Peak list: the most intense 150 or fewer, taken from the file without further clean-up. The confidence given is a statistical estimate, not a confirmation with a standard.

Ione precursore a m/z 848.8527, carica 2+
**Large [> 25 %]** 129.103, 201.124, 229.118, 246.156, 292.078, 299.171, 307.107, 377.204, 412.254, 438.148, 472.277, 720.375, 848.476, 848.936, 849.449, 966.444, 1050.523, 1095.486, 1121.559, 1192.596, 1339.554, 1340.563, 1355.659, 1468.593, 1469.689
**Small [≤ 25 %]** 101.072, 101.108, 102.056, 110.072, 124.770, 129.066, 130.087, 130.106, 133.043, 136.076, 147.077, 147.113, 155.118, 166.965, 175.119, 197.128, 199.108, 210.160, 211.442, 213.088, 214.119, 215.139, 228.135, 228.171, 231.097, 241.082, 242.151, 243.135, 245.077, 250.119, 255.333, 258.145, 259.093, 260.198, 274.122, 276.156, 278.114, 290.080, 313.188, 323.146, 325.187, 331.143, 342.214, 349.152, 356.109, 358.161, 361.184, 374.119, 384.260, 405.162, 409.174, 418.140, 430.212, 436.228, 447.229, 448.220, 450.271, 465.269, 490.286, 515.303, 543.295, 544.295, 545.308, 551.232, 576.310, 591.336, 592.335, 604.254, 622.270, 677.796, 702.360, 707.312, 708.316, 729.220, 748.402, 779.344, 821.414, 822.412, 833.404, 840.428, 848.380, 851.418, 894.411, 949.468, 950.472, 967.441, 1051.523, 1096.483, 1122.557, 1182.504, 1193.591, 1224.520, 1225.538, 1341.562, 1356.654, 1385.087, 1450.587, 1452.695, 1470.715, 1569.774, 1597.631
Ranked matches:
1. VEEDEEDMETLTEK, 0.90
Elemental formula: C68H109N15O33S | Calculated monoisotopic mass: 1695.7033 Da | Mass error: -7.3 ppm | Explained intensity: 35% | Backbone bonds with an ion: 13 of 13 | From protein: Unconventional myosin-XVIIIa-like (LOC116286766, A0A6P8H9N8) | Location: 1872-1885 | Measured neutral mass: 1695.691 Da | Residues whose order the peaks leave open: none
Peaks accounted for: 229.118 (b2), 201.124 (a2), 129.103 (y1-18), 1095.486 (y9), 1339.554 (y11), 966.444 (y8), 1468.593 (y12), 472.277 (y4-18), 720.375 (y6), 377.204 (y3), 1340.563 (y11+i), 851.418 (y7), 591.336 (y5), 356.109 (int. EED-18), 147.113 (y1), 1224.520 (y10), 102.056 (immonium E), 374.119 (int. EED), 967.441 (y8+i), 490.286 (y4), 276.156 (y2), 358.161 (b3), 1096.483 (y9+i), 1450.587 (y12-18), 130.087 (y1-17), 101.108 (immonium K), 702.360 (y6-18), 604.254 (y10-17^2), 1597.631 (y13), 258.145 (y2-18), 592.335 (y5+i), 1341.562 (y11+2i), 130.106 (y1-18+i), 833.404 (y7-18)

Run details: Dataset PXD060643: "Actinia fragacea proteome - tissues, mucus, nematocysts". Species sampled: Actinia fragacea. Experimental condition: extract: SDT buffer protein extract, trypsin digest. Protease: trypsin. Spectra were acquired by HCD fragmentation; the instrument was Q Exactive HF.